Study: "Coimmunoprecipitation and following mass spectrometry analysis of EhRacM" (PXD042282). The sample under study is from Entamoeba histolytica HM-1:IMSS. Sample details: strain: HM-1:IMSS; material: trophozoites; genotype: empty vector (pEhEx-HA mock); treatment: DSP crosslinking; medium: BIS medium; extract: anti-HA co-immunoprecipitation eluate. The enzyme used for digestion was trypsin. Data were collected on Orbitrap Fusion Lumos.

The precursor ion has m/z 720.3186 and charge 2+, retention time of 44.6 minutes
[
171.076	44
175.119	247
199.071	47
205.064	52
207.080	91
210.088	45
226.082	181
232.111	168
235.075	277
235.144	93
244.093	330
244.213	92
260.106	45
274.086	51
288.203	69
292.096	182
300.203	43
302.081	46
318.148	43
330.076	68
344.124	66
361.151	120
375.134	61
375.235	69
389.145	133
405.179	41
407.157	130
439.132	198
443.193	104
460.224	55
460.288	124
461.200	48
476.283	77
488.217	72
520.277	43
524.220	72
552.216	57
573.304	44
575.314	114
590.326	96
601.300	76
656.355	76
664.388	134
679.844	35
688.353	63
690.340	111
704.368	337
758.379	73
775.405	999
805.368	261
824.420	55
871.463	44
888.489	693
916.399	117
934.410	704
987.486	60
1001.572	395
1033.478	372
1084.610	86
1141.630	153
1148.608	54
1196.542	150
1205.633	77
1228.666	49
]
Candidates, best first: {"ENYVEDDDATLR": "near certain, 99%"}
Modified residues: none
Chemical formula: C59H90N16O26
Precursor mass error: +1.0 ppm
Intensity explained: 34%
Bonds covered: 9 of 11
Source protein: Glycylpeptide N-tetradecanoyltransferase (EHI_159730, C4LX52)
Location: 132-143
Fragment ions: 175.119 -> y1, 288.203 -> y2, 460.288 -> y4, 575.314 -> y5, 690.340 -> y6, 805.368 -> y7, 934.410 -> y8, 1033.478 -> y9, 1196.542 -> y10, 244.093 -> b2, 407.157 -> b3, 916.399 -> y8-18, 226.082 -> b2-18, 389.145 -> b3-18, 488.217 -> b4-18
Probably co-isolated: M(+15.99)SGM(+15.99)LLANNTSIR/2 at m/z 720.35, with 235.075 -> b2, 292.096 -> b3, 375.235 -> y3, 439.132 -> b4, 476.283 -> y4, 552.216 -> b5, 590.326 -> y5, 704.368 -> y6, 775.405 -> y7, 888.489 -> y8, 1001.572 -> y9, 1148.608 -> y10, 1205.633 -> y11